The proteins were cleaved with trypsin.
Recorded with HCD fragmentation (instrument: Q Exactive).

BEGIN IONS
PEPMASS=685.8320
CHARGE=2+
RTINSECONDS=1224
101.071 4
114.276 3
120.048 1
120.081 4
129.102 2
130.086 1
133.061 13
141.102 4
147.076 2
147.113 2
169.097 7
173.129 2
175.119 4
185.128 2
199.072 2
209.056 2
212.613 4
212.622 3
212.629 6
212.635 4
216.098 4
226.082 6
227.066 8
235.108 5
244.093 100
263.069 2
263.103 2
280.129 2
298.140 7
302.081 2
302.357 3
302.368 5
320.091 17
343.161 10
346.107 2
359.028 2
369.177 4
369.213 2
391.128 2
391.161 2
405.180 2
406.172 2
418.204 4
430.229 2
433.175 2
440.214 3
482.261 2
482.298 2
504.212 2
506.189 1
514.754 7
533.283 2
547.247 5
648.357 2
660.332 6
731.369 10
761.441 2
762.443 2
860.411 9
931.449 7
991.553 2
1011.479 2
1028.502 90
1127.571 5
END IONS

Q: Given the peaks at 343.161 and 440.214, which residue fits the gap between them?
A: The gap equals 97.053 and corresponds to proline (P), which has a residue mass of 97.053.

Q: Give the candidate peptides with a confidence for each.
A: DQVPAEAIENER
Assignment confidence: 99%

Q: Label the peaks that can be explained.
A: 101.071 immonium Q, 141.102 internal PA-CO, 169.097 internal PA, 175.119 y1, 185.128 internal AI, 216.098 a2, 226.082 b2-H2O, 227.066 b2-NH3, 244.093 b2, 280.129 internal PAE-H2O, 298.140 internal PAE, 343.161 b3, 369.177 internal PAEA, 418.204 y3, 440.214 b4, 482.261 internal PAEAI, 514.754 y9 2+, 547.247 y4, 660.332 y5, 731.369 y6, 860.411 y7, 931.449 y8, 1011.479 y9-NH3, 1028.502 y9, 1127.571 y10

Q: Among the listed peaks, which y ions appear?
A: y1, y3, y4, y5, y6, y7, y8, y9 and y10.